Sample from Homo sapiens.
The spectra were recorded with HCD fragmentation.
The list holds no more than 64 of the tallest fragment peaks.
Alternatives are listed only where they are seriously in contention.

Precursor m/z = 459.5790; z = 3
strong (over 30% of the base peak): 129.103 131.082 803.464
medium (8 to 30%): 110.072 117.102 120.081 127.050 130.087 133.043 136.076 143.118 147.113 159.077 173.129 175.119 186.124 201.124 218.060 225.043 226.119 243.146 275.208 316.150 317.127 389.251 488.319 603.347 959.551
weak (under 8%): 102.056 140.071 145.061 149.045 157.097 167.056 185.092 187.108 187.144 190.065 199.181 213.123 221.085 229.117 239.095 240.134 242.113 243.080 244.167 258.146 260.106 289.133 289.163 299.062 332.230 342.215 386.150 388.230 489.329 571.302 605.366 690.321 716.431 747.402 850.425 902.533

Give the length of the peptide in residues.
Residue count: 14.

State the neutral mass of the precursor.
Multiplying (m/z − 1.00728) by 3 gives a neutral mass of 1375.715 Da.

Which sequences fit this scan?
SAVC(cam)GVSLDVGGKK
Certainty: 99%

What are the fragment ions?
y1 147.113, y2 275.208, y3 332.230, y4 389.251, y5 488.319, y6 603.347, y7 716.431, y8 803.464, y9 902.533, y10 959.551, b2 159.077, b3 258.146, y1-H2O 129.103, y1-NH3 130.087, b3-H2O 240.134, a2 131.082, int(GGK) 243.146, int(SLD) 316.150, int(VC(cam)G) 317.127, int(VGGK) 342.215, imm. C(cam) 133.043